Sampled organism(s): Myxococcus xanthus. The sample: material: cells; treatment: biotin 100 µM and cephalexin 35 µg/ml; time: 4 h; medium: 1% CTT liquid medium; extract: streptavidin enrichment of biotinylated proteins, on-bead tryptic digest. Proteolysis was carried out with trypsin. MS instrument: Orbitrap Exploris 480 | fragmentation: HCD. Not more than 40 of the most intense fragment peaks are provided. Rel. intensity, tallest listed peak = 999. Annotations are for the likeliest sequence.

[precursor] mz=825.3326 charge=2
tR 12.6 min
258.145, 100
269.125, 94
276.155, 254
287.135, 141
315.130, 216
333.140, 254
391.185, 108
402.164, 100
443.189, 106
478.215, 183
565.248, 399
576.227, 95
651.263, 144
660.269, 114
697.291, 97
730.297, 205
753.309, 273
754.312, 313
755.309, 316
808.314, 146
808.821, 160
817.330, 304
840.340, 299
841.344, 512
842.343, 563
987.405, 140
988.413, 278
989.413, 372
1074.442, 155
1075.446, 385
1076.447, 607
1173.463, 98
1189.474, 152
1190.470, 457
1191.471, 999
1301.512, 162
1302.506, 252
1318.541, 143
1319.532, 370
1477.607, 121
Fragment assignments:
- 258.145: y2-H2O
- 269.125: int(GTQ-H2O)
- 276.155: y2
- 287.135: int(GTQ)
- 315.130: b4-H2O
- 333.140: b4
- 391.185: y3
- 402.164: int(GTQD)
- 443.189: b5-H2O
- 478.215: y4
- 565.248: y5
- 576.227: b6
- 753.309: y7
- 840.340: y8
- 987.405: y9
- 1074.442: y10
- 1189.474: y11
Rank 1: SSGTQDSFSGMSSDEK
ID confidence: 0.99
Alternatives: n/a
Chemical formula: C64H100N18O31S | Precursor error: -1.0 ppm | Intensity explained: 30% | Bonds covered: 10 of 15 | Measured neutral mass: 1648.651 Da